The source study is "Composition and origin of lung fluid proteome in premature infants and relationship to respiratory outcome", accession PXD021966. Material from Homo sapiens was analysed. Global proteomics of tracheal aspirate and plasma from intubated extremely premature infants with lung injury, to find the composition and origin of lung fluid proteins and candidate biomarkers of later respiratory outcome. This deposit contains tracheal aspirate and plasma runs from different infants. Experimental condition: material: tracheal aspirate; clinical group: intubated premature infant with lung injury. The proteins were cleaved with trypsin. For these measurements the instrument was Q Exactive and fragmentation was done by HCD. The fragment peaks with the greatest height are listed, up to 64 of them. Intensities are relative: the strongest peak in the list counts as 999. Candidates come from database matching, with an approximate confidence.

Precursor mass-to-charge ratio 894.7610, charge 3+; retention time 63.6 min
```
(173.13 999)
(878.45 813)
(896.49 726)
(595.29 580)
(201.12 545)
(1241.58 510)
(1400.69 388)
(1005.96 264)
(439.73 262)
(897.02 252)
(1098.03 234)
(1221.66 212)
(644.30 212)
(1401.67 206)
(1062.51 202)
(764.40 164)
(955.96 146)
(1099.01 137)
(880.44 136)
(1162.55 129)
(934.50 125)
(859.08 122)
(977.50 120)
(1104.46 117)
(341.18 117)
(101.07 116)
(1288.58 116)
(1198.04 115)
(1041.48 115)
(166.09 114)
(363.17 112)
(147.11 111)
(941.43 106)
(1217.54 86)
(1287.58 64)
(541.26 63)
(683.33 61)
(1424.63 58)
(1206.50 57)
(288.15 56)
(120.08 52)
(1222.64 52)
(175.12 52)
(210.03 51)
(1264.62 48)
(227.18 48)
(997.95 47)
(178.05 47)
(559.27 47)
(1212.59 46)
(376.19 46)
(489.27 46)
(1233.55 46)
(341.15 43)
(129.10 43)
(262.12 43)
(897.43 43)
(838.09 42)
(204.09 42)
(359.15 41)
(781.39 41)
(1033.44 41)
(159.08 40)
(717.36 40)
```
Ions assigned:
mz,ion
175.12,y1 +R
595.29,y5
781.39,y7 +SV
878.45,y8 +P
439.73,y8(2+)
977.50,y9 +V
489.27,y9(2+)
1264.62,y12 +GTE
941.43,y17(2+)
1005.96,y18(2+) +E
1062.51,y19(2+) +L
1098.03,y20(2+) +A
1162.55,y21(2+) +E
1198.04,y22(2+) +A
1241.58,y23(2+) +S
201.12,b2 +TV
288.15,b3 +S
559.27,b6 +AEA
341.18,b4-H2O
541.26,b6-H2O
1217.54,b23-NH3(2+)
173.13,a2
159.08,internal SA
359.15,internal SAEA
101.07,Imm-Q
Suggested sequence: TVSAEALESQELC(cam)GTEVPSVPEHGR, 99%
PTMs: carbamidomethylation on C13
Formula: C111H180N32O43S
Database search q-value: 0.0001
Protein's organism: Homo sapiens
Termini: one end was not made by the enzyme
Order not shown by the fragments: T1-V2, S9-C13, G14-E16, S19-V20, P21-G24